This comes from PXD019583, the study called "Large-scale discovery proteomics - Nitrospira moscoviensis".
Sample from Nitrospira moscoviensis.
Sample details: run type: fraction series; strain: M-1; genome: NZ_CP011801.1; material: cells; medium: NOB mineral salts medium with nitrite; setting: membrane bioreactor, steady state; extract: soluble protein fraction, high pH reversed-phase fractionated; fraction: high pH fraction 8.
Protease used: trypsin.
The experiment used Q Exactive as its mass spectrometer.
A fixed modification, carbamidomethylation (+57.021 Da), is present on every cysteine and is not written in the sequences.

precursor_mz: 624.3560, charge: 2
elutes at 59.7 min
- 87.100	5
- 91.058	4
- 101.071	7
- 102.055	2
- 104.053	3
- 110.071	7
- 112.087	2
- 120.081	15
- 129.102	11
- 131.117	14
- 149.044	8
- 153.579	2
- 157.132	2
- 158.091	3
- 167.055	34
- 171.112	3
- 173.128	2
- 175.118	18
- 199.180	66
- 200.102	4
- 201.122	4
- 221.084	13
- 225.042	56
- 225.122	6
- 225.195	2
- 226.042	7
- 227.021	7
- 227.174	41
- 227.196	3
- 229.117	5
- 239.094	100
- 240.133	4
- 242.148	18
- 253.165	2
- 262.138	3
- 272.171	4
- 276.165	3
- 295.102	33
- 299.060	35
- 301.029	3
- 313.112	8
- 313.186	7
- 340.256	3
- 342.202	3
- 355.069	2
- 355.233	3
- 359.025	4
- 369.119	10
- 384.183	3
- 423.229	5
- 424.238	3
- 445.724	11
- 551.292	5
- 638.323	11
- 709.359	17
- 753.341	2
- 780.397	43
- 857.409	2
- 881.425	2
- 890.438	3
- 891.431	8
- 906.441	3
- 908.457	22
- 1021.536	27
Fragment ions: 101.071 Q immonium, 112.087 R-17 immonium, 120.081 F immonium, 158.091 y1-17, 175.118 y1, 199.180 a2, 227.174 b2, 276.165 y2, 313.186 int(LQA), 340.256 b3, 355.233 int(ILQ), 423.229 y3, 445.724 y8-18(2+), 551.292 y4, 638.323 y5, 709.359 y6, 780.397 y7, 890.438 y8-18, 891.431 y8-17, 908.457 y8, 1021.536 y9
Sequence: LILQAASQFTR 0.99
Modified residues: none
Molecular formula: C56H94N16O16
Theoretical neutral mass: 1246.7034 Da
Mass error: -4.7 ppm
Bond coverage: 9 of 10
Protein's organism: Nitrospira moscoviensis